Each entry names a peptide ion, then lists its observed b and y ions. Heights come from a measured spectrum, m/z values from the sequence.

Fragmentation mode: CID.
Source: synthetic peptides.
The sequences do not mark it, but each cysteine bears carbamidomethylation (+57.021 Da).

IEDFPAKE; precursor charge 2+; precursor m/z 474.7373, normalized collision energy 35
'148.060','3.0' <y1>
'243.134','43.0' <b2>
'276.155','4.0' <y2>
'347.193','2.0' <y3>
'358.161','19.0' <b3>
'401.211','2.0' <b7^2>
'418.195','7.0' <y7^2>
'444.245','34.0' <y4>
'505.229','10.0' <b4>
'591.314','17.0' <y5>
'673.319','5.0' <b6>
'706.341','100.0' <y6>
'801.414','9.0' <b7>
'835.383','14.0' <y7>

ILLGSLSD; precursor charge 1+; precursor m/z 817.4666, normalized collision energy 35
'334.161','3.0' <y3>
'340.259','4.0' <b3>
'397.281','5.0' <b4>
'421.193','10.0' <y4>
'478.214','21.0' <y5>
'484.313','47.0' <b5>
'591.298','100.0' <y6>
'597.397','89.0' <b6>
'684.429','34.0' <b7>
'704.383','18.0' <y7>

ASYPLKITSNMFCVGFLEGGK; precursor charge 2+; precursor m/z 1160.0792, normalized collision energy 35
'390.198','5.0' <y4>
'419.193','2.0' <b4>
'503.282','8.0' <y5>
'532.277','3.0' <b5>
'603.813','2.0' <b11^2>
'650.351','5.0' <y6>
'660.372','7.0' <b6>
'707.372','39.0' <y7>
'723.331','2.0' <y13^2>
'757.363','2.0' <b13^2>
'773.456','26.0' <b7>
'806.441','15.0' <y8>
'806.897','5.0' <b14^2>
'830.397','3.0' <y15^2>
'874.503','12.0' <b8>
'894.445','19.0' <y16^2>
'908.942','2.0' <b16^2>
'950.987','3.0' <y17^2>
'961.535','6.0' <b9>
'965.484','4.0' <b17^2>
'966.471','28.0' <y9>
'999.513','100.0' <y18^2>
'1030.005','3.0' <b18^2>
'1058.516','8.0' <b19^2>
'1075.578','11.0' <b10>
'1081.045','18.0' <y19^2>
'1087.026','4.0' <b20^2>
'1113.540','31.0' <y10>
'1124.561','9.0' <y20^2>
'1206.619','8.0' <b11>
'1244.580','15.0' <y11>
'1353.687','12.0' <b12>
'1358.623','19.0' <y12>
'1445.655','39.0' <y13>
'1513.718','8.0' <b13>
'1546.703','90.0' <y14>
'1612.786','20.0' <b14>
'1659.787','52.0' <y15>
'1669.808','5.0' <b15>
'1787.882','11.0' <y16>
'1816.876','8.0' <b16>
'1900.966','2.0' <y17>
'1929.960','7.0' <b17>
'1998.019','3.0' <y18>